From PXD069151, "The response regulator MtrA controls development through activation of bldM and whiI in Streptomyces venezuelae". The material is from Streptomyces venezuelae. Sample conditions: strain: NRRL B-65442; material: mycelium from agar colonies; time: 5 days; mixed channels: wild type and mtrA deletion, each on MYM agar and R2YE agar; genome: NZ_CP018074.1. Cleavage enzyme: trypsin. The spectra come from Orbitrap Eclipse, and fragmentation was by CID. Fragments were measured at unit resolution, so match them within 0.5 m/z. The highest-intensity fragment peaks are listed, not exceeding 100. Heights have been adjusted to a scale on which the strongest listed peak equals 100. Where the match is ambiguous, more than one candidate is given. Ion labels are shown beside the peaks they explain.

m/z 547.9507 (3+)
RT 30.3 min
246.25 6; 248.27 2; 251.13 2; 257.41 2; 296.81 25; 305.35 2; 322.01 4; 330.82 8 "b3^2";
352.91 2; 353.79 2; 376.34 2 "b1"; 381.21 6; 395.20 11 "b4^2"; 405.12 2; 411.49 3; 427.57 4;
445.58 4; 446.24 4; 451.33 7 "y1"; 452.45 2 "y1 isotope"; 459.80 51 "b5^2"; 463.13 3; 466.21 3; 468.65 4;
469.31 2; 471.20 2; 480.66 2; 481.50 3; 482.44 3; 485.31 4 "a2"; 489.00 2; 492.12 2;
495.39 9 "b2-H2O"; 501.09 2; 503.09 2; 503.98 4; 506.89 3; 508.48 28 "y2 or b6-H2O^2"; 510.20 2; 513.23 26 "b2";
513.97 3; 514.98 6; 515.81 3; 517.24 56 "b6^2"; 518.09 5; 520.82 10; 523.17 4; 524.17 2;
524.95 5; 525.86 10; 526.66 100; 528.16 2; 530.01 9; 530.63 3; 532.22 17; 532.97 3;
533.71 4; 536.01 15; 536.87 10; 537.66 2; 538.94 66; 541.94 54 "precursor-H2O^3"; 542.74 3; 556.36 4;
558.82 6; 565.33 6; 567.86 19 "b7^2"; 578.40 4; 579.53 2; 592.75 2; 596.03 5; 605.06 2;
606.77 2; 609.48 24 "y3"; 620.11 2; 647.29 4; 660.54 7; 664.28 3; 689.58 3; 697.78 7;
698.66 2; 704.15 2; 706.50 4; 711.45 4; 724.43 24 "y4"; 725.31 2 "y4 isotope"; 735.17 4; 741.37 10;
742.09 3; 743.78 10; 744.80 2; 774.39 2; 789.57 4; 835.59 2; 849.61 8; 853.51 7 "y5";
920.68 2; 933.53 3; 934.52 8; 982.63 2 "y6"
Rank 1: [TMTpro]-AHM[Oxidation]EEDTGK[TMTpro]
Reliability: 99%
Not ruled out: nothing close
Modifications: a TMTpro tag on the N-terminus, oxidation on M3 and a TMTpro tag on K9
Chemical formula: C56[13C]14H114N14[15N]4O24S
Calculated mass: 1640.8325 Da
Precursor error: -1.4 ppm
Bonds covered: 8 of 8
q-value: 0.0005
Taxon: Streptomyces venezuelae
Neutral mass: 1640.830 Da
Stretches of unproven order: none